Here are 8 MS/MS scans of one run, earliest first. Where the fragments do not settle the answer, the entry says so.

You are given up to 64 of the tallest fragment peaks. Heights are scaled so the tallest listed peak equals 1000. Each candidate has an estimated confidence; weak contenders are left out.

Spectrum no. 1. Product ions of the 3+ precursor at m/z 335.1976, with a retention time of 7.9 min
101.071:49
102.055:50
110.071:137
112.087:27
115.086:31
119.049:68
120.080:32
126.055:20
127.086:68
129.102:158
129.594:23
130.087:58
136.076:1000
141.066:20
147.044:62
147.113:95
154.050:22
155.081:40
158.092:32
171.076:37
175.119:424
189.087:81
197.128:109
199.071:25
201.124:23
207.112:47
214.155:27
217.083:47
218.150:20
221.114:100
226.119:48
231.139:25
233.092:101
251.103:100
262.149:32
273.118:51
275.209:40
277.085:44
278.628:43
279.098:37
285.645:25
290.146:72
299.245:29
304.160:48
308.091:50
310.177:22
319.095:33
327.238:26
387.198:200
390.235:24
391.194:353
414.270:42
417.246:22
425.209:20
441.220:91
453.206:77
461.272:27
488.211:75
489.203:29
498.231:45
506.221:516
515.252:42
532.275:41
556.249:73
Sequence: GK[Dimethyl]ISEADKK
Confidence in the match: very low
Other contenders: GK[Dimethyl]LSEADKK (very low)
Peak annotations (top candidate):
101.071:49 (?)
102.055:50 (immonium E)
110.071:137 (?)
112.087:27 (?)
115.086:31 (?)
119.049:68 (?)
120.080:32 (?)
126.055:20 (?)
127.086:68 (?)
129.102:158 (y1-H2O)
129.594:23 (y2-NH3++)
130.087:58 (y1-NH3)
136.076:1000 (?)
141.066:20 (?)
147.044:62 (?)
147.113:95 (y1)
154.050:22 (?)
155.081:40 (?)
158.092:32 (?)
171.076:37 (?)
175.119:424 (?)
189.087:81 (?)
197.128:109 (b2-NH3)
199.071:25 (?)
201.124:23 (?)
207.112:47 (?)
214.155:27 (b2)
217.083:47 (?)
218.150:20 (?)
221.114:100 (?)
226.119:48 (?)
231.139:25 (y4++)
233.092:101 (?)
251.103:100 (?)
262.149:32 (?)
273.118:51 (?)
275.209:40 (y2)
277.085:44 (?)
278.628:43 (?)
279.098:37 (?)
285.645:25 (?)
290.146:72 (?)
299.245:29 (a3)
304.160:48 (?)
308.091:50 (?)
310.177:22 (?)
319.095:33 (?)
327.238:26 (b3)
387.198:200 (?)
390.235:24 (y3)
391.194:353 (?)
414.270:42 (b4)
417.246:22 (?)
425.209:20 (?)
441.220:91 (?)
453.206:77 (?)
461.272:27 (y4)
488.211:75 (?)
489.203:29 (?)
498.231:45 (?)
506.221:516 (?)
515.252:42 (?)
532.275:41 (?)
556.249:73 (?)

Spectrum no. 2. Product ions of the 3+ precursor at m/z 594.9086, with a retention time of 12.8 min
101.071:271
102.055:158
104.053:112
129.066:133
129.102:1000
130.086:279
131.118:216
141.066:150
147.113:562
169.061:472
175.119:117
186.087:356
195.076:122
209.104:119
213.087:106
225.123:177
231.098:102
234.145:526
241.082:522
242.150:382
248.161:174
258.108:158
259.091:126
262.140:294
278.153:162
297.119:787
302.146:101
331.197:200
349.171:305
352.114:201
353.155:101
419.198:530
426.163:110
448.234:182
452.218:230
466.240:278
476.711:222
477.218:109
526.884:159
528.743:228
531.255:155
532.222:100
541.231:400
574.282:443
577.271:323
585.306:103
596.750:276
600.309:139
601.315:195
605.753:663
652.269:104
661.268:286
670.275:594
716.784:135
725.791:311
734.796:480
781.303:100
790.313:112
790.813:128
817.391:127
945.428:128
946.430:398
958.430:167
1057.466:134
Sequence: EGQEEEEDNRDSSMK
Confidence in the match: very high
Peak annotations:
101.071:271 (immonium Q)
102.055:158 (a1)
104.053:112 (immonium M)
129.066:133 (?)
129.102:1000 (y1-H2O)
130.086:279 (y1-NH3)
131.118:216 (?)
141.066:150 (?)
147.113:562 (y1)
169.061:472 (b2-H2O)
175.119:117 (?)
186.087:356 (internal GQ)
195.076:122 (?)
209.104:119 (?)
213.087:106 (?)
225.123:177 (?)
231.098:102 (internal EE-CO)
234.145:526 (?)
241.082:522 (internal EE-H2O)
242.150:382 (?)
248.161:174 (?)
258.108:158 (internal QE)
259.091:126 (internal EE)
262.140:294 (?)
278.153:162 (y2)
297.119:787 (b3-H2O)
302.146:101 (?)
331.197:200 (?)
349.171:305 (?)
352.114:201 (?)
353.155:101 (?)
419.198:530 (y7++)
426.163:110 (b4-H2O)
448.234:182 (?)
452.218:230 (y4)
466.240:278 (?)
476.711:222 (y8++)
477.218:109 (?)
526.884:159 (?)
528.743:228 (?)
531.255:155 (?)
532.222:100 (y9-H2O++)
541.231:400 (y9++)
574.282:443 (?)
577.271:323 (?)
585.306:103 (?)
596.750:276 (y10-H2O++)
600.309:139 (?)
601.315:195 (?)
605.753:663 (y10++)
652.269:104 (?)
661.268:286 (y11-H2O++)
670.275:594 (y11++)
716.784:135 (?)
725.791:311 (y12-H2O++)
734.796:480 (y12++)
781.303:100 (?)
790.313:112 (y13-NH3++)
790.813:128 (y13-NH3++ M+1)
817.391:127 (?)
945.428:128 (?)
946.430:398 (?)
958.430:167 (?)
1057.466:134 (?)

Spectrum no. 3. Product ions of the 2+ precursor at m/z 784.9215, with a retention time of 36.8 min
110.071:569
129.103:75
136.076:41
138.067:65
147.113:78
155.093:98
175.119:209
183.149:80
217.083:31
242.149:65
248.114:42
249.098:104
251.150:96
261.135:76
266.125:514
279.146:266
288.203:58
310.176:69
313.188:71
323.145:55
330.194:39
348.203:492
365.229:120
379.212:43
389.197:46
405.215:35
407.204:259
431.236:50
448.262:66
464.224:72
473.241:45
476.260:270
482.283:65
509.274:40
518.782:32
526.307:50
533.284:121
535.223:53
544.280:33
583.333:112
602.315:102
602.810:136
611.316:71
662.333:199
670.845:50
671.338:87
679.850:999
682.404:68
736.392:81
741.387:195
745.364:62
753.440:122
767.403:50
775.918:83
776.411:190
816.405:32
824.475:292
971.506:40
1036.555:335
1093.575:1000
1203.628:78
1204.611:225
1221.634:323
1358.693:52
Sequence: PIHQGPDAAVTGHIR
Confidence in the match: very high
Peak annotations:
110.071:569 (immonium H)
129.103:75 (?)
136.076:41 (?)
138.067:65 (?)
147.113:78 (?)
155.093:98 (?)
175.119:209 (y1)
183.149:80 (a2)
217.083:31 (?)
242.149:65 (internal AAV)
248.114:42 (?)
249.098:104 (?)
251.150:96 (internal IH)
261.135:76 (?)
266.125:514 (internal HQ)
279.146:266 (?)
288.203:58 (y2)
310.176:69 (?)
313.188:71 (?)
323.145:55 (internal HQG)
330.194:39 (b3-H2O)
348.203:492 (b3)
365.229:120 (?)
379.212:43 (internal IHQ)
389.197:46 (?)
405.215:35 (?)
407.204:259 (?)
431.236:50 (?)
448.262:66 (?)
464.224:72 (?)
473.241:45 (?)
476.260:270 (b4)
482.283:65 (y4)
509.274:40 (?)
518.782:32 (y10++)
526.307:50 (?)
533.284:121 (b5)
535.223:53 (?)
544.280:33 (b11++)
583.333:112 (y5)
602.315:102 (y12-H2O++)
602.810:136 (y12-NH3++)
611.316:71 (y12++)
662.333:199 (?)
670.845:50 (y13-H2O++)
671.338:87 (y13-NH3++)
679.850:999 (y13++)
682.404:68 (y6)
736.392:81 (y14++)
741.387:195 (?)
745.364:62 (b7)
753.440:122 (y7)
767.403:50 (?)
775.918:83 (precursor-H2O++)
776.411:190 (precursor-NH3++)
816.405:32 (b8)
824.475:292 (y8)
971.506:40 (?)
1036.555:335 (y10)
1093.575:1000 (y11)
1203.628:78 (y12-H2O)
1204.611:225 (y12-NH3)
1221.634:323 (y12)
1358.693:52 (y13)

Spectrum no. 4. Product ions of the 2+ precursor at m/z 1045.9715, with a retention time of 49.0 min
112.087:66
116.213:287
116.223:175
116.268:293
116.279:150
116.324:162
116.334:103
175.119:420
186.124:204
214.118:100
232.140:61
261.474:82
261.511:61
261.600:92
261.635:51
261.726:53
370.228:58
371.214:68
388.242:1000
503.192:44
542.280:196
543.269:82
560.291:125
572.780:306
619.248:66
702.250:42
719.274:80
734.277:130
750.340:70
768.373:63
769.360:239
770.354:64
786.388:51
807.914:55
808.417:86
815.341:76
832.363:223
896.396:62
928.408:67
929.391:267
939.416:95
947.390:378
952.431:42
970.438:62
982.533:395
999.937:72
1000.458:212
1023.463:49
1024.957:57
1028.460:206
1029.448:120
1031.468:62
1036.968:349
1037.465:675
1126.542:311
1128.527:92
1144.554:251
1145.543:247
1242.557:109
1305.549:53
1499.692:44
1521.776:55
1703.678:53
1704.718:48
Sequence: [Carbamidomethyl]-GVSGSC[Carbamidomethyl]NIDVVC[Carbamidomethyl]PEGDGRR
Confidence in the match: very low
Peak annotations:
112.087:66 (immonium R-NH3)
116.213:287 (?)
116.223:175 (?)
116.268:293 (?)
116.279:150 (?)
116.324:162 (?)
116.334:103 (?)
175.119:420 (y1)
186.124:204 (a2)
214.118:100 (b2)
232.140:61 (?)
261.474:82 (?)
261.511:61 (?)
261.600:92 (?)
261.635:51 (?)
261.726:53 (?)
370.228:58 (y3-H2O)
371.214:68 (y3-NH3)
388.242:1000 (y3)
503.192:44 (internal C[Carbamidomethyl]NID)
542.280:196 (y5-H2O)
543.269:82 (y5-NH3)
560.291:125 (y5)
572.780:306 (y10++)
619.248:66 (?)
702.250:42 (b7-NH3)
719.274:80 (b7)
734.277:130 (?)
750.340:70 (?)
768.373:63 (y7-H2O)
769.360:239 (y7-NH3)
770.354:64 (?)
786.388:51 (y7)
807.914:55 (?)
808.417:86 (?)
815.341:76 (b8-NH3)
832.363:223 (b8)
896.396:62 (?)
928.408:67 (y8-H2O)
929.391:267 (?)
939.416:95 (y17++)
947.390:378 (b9)
952.431:42 (?)
970.438:62 (?)
982.533:395 (?)
999.937:72 (?)
1000.458:212 (?)
1023.463:49 (?)
1024.957:57 (?)
1028.460:206 (?)
1029.448:120 (?)
1031.468:62 (?)
1036.968:349 (precursor-H2O++)
1037.465:675 (precursor-NH3++)
1126.542:311 (y10-H2O)
1128.527:92 (?)
1144.554:251 (y10)
1145.543:247 (?)
1242.557:109 (y11-NH3)
1305.549:53 (b12)
1499.692:44 (?)
1521.776:55 (?)
1703.678:53 (?)
1704.718:48 (?)

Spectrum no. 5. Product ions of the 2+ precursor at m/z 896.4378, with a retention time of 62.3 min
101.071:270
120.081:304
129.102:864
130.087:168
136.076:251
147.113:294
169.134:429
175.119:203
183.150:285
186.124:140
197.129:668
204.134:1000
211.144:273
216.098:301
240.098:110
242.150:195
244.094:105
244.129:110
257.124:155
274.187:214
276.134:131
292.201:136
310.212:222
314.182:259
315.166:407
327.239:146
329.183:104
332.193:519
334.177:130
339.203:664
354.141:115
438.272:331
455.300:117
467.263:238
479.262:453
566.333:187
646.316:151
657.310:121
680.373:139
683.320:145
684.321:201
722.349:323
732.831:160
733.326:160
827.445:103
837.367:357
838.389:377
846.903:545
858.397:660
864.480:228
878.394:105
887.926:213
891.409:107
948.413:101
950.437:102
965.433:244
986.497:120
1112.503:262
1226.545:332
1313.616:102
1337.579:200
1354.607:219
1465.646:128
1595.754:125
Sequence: VPLQQNFQDN[Deamidated]QFQGK
Confidence in the match: low
Other contenders: VPLQQNFQDNQ[Deamidated]FQGK (low)
Peak annotations (top candidate):
101.071:270 (immonium Q)
120.081:304 (immonium F)
129.102:864 (y1-H2O)
130.087:168 (y1-NH3)
136.076:251 (?)
147.113:294 (y1)
169.134:429 (a2)
175.119:203 (?)
183.150:285 (internal PL-CO)
186.124:140 (y2-H2O)
197.129:668 (b2)
204.134:1000 (y2)
211.144:273 (internal PL)
216.098:301 (internal QD-CO)
240.098:110 (?)
242.150:195 (internal LQ)
244.094:105 (internal QD)
244.129:110 (?)
257.124:155 (internal QQ)
274.187:214 (?)
276.134:131 (internal FQ)
292.201:136 (b3-H2O)
310.212:222 (b3)
314.182:259 (y3-H2O)
315.166:407 (y3-NH3)
327.239:146 (?)
329.183:104 (?)
332.193:519 (y3)
334.177:130 (?)
339.203:664 (internal PLQ)
354.141:115 (?)
438.272:331 (b4)
455.300:117 (?)
467.263:238 (internal PLQQ)
479.262:453 (y4)
566.333:187 (b5)
646.316:151 (?)
657.310:121 (?)
680.373:139 (b6)
683.320:145 (?)
684.321:201 (?)
722.349:323 (y6)
732.831:160 (y12-H2O++)
733.326:160 (y12-NH3++)
827.445:103 (b7)
837.367:357 (y7)
838.389:377 (y14-NH3++)
846.903:545 (y14++)
858.397:660 (?)
864.480:228 (?)
878.394:105 (?)
887.926:213 (precursor-NH3++)
891.409:107 (?)
948.413:101 (y8-NH3)
950.437:102 (?)
965.433:244 (y8)
986.497:120 (?)
1112.503:262 (y9)
1226.545:332 (y10)
1313.616:102 (b11)
1337.579:200 (y11-NH3)
1354.607:219 (y11)
1465.646:128 (y12-NH3)
1595.754:125 (y13)

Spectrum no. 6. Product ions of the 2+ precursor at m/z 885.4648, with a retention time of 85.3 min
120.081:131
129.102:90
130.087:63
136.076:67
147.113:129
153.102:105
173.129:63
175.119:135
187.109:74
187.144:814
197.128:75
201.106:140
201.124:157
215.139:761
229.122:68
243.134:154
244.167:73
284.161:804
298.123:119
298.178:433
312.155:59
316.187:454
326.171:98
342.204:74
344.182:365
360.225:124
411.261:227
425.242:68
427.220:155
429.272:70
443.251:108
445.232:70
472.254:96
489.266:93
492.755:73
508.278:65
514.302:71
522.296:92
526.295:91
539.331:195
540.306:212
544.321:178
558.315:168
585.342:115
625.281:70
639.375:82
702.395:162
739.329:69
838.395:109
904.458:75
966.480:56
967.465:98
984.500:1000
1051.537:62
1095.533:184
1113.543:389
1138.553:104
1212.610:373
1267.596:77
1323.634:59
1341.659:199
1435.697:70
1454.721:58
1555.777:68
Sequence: TITLEVEPSD[Dehydrated]TIENVK
Confidence in the match: low
Other contenders: TITLEVEPSDT[Dehydrated]IENVK (very low); TITLEVEPS[Dehydrated]DTIENVK (very low)
Peak annotations (top candidate):
120.081:131 (?)
129.102:90 (y1-H2O)
130.087:63 (y1-NH3)
136.076:67 (?)
147.113:129 (y1)
153.102:105 (?)
173.129:63 (?)
175.119:135 (?)
187.109:74 (?)
187.144:814 (a2)
197.128:75 (b2-H2O)
201.106:140 (?)
201.124:157 (?)
215.139:761 (b2)
229.122:68 (?)
243.134:154 (internal LE)
244.167:73 (?)
284.161:804 (?)
298.123:119 (?)
298.178:433 (b3-H2O)
312.155:59 (internal D[Dehydrated]TI)
316.187:454 (b3)
326.171:98 (internal VEP)
342.204:74 (internal LEV)
344.182:365 (internal TLE)
360.225:124 (y3)
411.261:227 (b4-H2O)
425.242:68 (?)
427.220:155 (?)
429.272:70 (b4)
443.251:108 (internal TLEV)
445.232:70 (?)
472.254:96 (?)
489.266:93 (y4)
492.755:73 (y9++)
508.278:65 (?)
514.302:71 (?)
522.296:92 (?)
526.295:91 (?)
539.331:195 (?)
540.306:212 (b5-H2O)
544.321:178 (?)
558.315:168 (b5)
585.342:115 (?)
625.281:70 (internal PSD[Dehydrated]TIE)
639.375:82 (b6-H2O)
702.395:162 (?)
739.329:69 (?)
838.395:109 (?)
904.458:75 (?)
966.480:56 (y9-H2O)
967.465:98 (y9-NH3)
984.500:1000 (y9)
1051.537:62 (?)
1095.533:184 (y10-H2O)
1113.543:389 (y10)
1138.553:104 (?)
1212.610:373 (y11)
1267.596:77 (?)
1323.634:59 (y12-H2O)
1341.659:199 (y12)
1435.697:70 (?)
1454.721:58 (?)
1555.777:68 (y14)

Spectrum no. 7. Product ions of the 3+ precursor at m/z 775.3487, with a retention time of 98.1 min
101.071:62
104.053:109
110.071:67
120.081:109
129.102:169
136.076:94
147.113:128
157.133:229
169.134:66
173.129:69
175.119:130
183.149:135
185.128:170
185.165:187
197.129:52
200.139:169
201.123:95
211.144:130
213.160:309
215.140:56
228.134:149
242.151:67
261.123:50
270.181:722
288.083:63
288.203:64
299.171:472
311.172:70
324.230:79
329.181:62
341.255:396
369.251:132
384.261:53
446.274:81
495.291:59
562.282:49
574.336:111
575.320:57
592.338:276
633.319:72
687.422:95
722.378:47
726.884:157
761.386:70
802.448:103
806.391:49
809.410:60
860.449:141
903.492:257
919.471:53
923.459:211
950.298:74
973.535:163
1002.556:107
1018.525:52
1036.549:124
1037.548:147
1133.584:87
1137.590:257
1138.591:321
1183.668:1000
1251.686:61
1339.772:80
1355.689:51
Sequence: DNGDVCQDCIQMVTDIQTAVR
Confidence in the match: high
Peak annotations:
101.071:62 (immonium Q)
104.053:109 (immonium M)
110.071:67 (?)
120.081:109 (?)
129.102:169 (?)
136.076:94 (?)
147.113:128 (?)
157.133:229 (?)
169.134:66 (?)
173.129:69 (?)
175.119:130 (y1)
183.149:135 (?)
185.128:170 (?)
185.165:187 (?)
197.129:52 (?)
200.139:169 (?)
201.123:95 (?)
211.144:130 (?)
213.160:309 (?)
215.140:56 (?)
228.134:149 (?)
242.151:67 (?)
261.123:50 (?)
270.181:722 (?)
288.083:63 (?)
288.203:64 (?)
299.171:472 (?)
311.172:70 (?)
324.230:79 (?)
329.181:62 (?)
341.255:396 (?)
369.251:132 (?)
384.261:53 (?)
446.274:81 (y4)
495.291:59 (?)
562.282:49 (?)
574.336:111 (y5)
575.320:57 (?)
592.338:276 (?)
633.319:72 (?)
687.422:95 (y6)
722.378:47 (?)
726.884:157 (?)
761.386:70 (?)
802.448:103 (y7)
806.391:49 (?)
809.410:60 (?)
860.449:141 (?)
903.492:257 (y8)
919.471:53 (?)
923.459:211 (?)
950.298:74 (b9)
973.535:163 (?)
1002.556:107 (y9)
1018.525:52 (?)
1036.549:124 (?)
1037.548:147 (?)
1133.584:87 (y10)
1137.590:257 (?)
1138.591:321 (?)
1183.668:1000 (?)
1251.686:61 (?)
1339.772:80 (?)
1355.689:51 (?)

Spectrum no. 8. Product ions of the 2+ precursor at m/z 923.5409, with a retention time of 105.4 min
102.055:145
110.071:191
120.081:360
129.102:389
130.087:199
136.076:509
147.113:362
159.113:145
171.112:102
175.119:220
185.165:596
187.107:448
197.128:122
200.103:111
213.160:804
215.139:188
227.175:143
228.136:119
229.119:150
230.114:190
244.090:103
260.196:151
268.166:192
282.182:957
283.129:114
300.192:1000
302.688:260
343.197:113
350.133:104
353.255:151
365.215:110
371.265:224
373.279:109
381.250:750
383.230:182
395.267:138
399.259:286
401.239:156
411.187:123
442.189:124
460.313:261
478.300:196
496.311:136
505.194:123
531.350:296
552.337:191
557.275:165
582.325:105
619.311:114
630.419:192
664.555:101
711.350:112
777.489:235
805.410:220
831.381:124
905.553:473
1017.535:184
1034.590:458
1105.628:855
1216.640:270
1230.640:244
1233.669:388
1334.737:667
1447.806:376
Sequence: LVSVLTQAEGAFVASLIK
Confidence in the match: very high
Peak annotations:
102.055:145 (immonium E)
110.071:191 (?)
120.081:360 (immonium F)
129.102:389 (y1-H2O)
130.087:199 (y1-NH3)
136.076:509 (?)
147.113:362 (y1)
159.113:145 (internal VS-CO)
171.112:102 (internal VA)
175.119:220 (?)
185.165:596 (a2)
187.107:448 (internal VS)
197.128:122 (internal LT-H2O)
200.103:111 (internal QA)
213.160:804 (b2)
215.139:188 (internal LT)
227.175:143 (internal LI)
228.136:119 (?)
229.119:150 (?)
230.114:190 (internal TQ)
244.090:103 (?)
260.196:151 (y2)
268.166:192 (?)
282.182:957 (b3-H2O)
283.129:114 (?)
300.192:1000 (b3)
302.688:260 (?)
343.197:113 (internal LTQ)
350.133:104 (?)
353.255:151 (?)
365.215:110 (?)
371.265:224 (a4)
373.279:109 (y3)
381.250:750 (b4-H2O)
383.230:182 (?)
395.267:138 (?)
399.259:286 (b4)
401.239:156 (internal SVLT)
411.187:123 (?)
442.189:124 (?)
460.313:261 (y4)
478.300:196 (?)
496.311:136 (?)
505.194:123 (?)
531.350:296 (y5)
552.337:191 (?)
557.275:165 (?)
582.325:105 (?)
619.311:114 (?)
630.419:192 (y6)
664.555:101 (?)
711.350:112 (?)
777.489:235 (y7)
805.410:220 (?)
831.381:124 (?)
905.553:473 (y9)
1017.535:184 (?)
1034.590:458 (y10)
1105.628:855 (y11)
1216.640:270 (?)
1230.640:244 (?)
1233.669:388 (y12)
1334.737:667 (y13)
1447.806:376 (y14)

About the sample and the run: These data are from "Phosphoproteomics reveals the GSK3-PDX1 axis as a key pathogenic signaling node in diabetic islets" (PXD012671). Species listed for the study: Homo sapiens and Mus musculus. Protease for the digest: trypsin. Fragmentation was carried out by HCD, with Q Exactive as the instrument.